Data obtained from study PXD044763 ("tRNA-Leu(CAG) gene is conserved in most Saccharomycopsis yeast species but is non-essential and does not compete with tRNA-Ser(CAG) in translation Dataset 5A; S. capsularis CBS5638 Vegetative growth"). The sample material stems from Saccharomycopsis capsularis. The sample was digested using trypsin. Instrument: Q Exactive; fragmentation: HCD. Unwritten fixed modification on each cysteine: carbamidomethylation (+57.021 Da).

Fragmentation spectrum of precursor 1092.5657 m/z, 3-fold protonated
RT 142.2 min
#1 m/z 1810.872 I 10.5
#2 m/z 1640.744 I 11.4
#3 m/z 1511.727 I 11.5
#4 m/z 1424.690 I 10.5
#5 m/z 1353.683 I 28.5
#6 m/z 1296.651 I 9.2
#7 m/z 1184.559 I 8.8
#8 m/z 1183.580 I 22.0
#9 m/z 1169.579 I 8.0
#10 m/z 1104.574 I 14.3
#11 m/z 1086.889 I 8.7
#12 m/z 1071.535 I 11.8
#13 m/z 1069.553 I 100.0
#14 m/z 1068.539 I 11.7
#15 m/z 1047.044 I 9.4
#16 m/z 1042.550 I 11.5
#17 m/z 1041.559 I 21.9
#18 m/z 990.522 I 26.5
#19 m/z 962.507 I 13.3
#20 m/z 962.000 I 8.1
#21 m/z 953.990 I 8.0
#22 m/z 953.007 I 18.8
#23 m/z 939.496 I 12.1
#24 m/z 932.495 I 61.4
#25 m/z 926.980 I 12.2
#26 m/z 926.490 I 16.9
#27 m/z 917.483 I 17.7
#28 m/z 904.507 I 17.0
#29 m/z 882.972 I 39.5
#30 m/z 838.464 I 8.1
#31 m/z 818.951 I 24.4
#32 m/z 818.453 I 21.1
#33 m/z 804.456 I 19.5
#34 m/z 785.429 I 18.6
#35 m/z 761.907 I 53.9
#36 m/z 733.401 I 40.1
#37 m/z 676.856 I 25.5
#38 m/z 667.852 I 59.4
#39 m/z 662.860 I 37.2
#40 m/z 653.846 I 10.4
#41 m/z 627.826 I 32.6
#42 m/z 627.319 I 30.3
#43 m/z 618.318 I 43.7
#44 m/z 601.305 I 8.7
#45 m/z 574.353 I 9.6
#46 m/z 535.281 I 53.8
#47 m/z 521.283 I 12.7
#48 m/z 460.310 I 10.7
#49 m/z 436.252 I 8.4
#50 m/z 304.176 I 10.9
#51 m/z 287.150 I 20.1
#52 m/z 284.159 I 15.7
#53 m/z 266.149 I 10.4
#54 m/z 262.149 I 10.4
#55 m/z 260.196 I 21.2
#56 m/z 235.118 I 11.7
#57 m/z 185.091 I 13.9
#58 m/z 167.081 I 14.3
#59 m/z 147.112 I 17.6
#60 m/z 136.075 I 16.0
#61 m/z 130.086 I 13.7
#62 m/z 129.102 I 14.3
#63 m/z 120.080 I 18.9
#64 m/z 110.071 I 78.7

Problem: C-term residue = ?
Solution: K (lysine).

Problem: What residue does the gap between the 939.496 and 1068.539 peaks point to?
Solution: Spacing 129.043 -> glutamate (E), residue mass 129.043.

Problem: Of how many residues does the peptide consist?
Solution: Length: 30 residues.

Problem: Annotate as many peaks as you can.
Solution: y(1)+ at 147.112 | y(2)+ at 260.196 | y(4)+ at 460.310 | y(5)+ at 574.353 | y(7)+ at 838.464 | y(8)+ at 939.496 | y(9)+ at 1068.539 | y(10)+ at 1183.580 | y(11)+ at 1296.651 | y(12)+ at 1353.683 | y(17)+ at 1810.872 | y(18)++ at 962.507 | b(2)+ at 304.176 | b(5)+ at 601.305 | b(7)+ at 785.429 | b(8)+ at 932.495 | b(9)+ at 1069.553 | b(9)++ at 535.281 | b(11)++ at 627.319 | b(12)++ at 676.856 | b(13)++ at 733.401 | b(14)++ at 761.907 | b(15)++ at 818.453 | b(16)++ at 882.972 | b(17)++ at 926.490 | b(18)++ at 962.000 | b(19)++ at 990.522 | b(20)++ at 1047.044 | b(21)++ at 1104.574 | y(1)-H2O+ at 129.102 | y(1)-NH3+ at 130.086 | y(18)-NH3++ at 953.990 | b(2)-NH3+ at 287.150 | b(11)-H2O++ at 618.318 | b(12)-H2O++ at 667.852 | b(17)-H2O++ at 917.483 | b(18)-H2O++ at 953.007 | a(9)+ at 1041.559 | parent-NH3+++ at 1086.889 | internal PS-H2O at 167.081 | internal PS at 185.091 | internal HP at 235.118 | internal PSV-H2O at 266.149 | internal PSV at 284.159 | immonium H at 110.071 | immonium F at 120.080 | immonium Y at 136.075 | b(11)++ M+1 at 627.826 | b(15)++ M+1 at 818.951

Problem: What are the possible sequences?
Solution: FRAPEALFHPSVLGLESAGIDETTYNSILK (very high)